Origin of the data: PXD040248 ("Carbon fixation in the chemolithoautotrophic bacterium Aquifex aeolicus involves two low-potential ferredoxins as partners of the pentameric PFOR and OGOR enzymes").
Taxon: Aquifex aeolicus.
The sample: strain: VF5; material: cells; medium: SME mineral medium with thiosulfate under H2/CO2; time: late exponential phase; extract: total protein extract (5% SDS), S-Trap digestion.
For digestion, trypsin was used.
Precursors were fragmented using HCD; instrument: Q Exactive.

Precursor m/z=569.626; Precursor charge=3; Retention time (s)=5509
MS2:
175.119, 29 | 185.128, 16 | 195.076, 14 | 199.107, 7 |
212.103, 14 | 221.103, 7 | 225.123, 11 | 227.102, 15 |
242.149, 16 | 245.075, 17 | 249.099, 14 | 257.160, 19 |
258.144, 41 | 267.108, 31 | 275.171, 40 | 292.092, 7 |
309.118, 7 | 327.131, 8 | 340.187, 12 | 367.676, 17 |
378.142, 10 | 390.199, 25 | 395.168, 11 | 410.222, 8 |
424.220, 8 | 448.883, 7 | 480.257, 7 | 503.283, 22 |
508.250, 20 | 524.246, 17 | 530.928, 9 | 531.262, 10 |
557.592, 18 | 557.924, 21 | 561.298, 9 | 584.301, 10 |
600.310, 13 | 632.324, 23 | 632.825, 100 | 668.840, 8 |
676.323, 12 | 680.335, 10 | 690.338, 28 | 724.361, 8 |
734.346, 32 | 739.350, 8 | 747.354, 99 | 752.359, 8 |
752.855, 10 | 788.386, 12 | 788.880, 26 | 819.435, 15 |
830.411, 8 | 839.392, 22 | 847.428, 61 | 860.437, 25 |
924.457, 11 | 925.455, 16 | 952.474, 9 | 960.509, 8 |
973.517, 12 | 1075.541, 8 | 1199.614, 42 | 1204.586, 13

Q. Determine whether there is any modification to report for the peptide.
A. Modifications to report: none.

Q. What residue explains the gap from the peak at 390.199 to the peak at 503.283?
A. The distance between the peaks is 113.084, which fits the residue mass of leucine or isoleucine (L/I), 113.084.

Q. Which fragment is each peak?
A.
  275.171 y2 +QK
  390.199 y3 +D
  503.283 y4 +I
  632.324 y5 +E
  747.354 y6 +D
  860.437 y7 +I
  973.517 y8 +L
  1199.614 y10 +PE
  600.310 y10 2+
  668.840 y11 2+ +H
  242.149 b2 +LQ
  508.250 b4 +EH
  734.346 b6 +PE
  367.676 b6 2+
  847.428 b7 +L
  424.220 b7 2+
  960.509 b8 +I
  1075.541 b9 +D
  1204.586 b10 +E
  257.160 y2-H2O
  258.144 y2-NH3
  724.361 y12-H2O 2+
  788.386 y13-H2O 2+
  788.880 y13-NH3 2+
  225.123 b2-NH3
  830.411 b7-NH3
  480.257 a4
  819.435 a7
  199.107 internal-PE-CO
  227.102 internal-PE
  245.075 internal-DE
  249.099 internal-EH-H2O
  267.108 internal-EH
  340.187 internal-PEL
  395.168 internal-QEH

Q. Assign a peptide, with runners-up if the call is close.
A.
  LQEHPELIDEIDQK (99%)

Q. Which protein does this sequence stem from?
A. Protein RecA (recA, O67905), residues 311 to 324.

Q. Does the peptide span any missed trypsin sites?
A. Missed sites: 0.

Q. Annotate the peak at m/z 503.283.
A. For m/z 503.283, the assignment is y4: the last 4 residues (IDQK), charge 1+.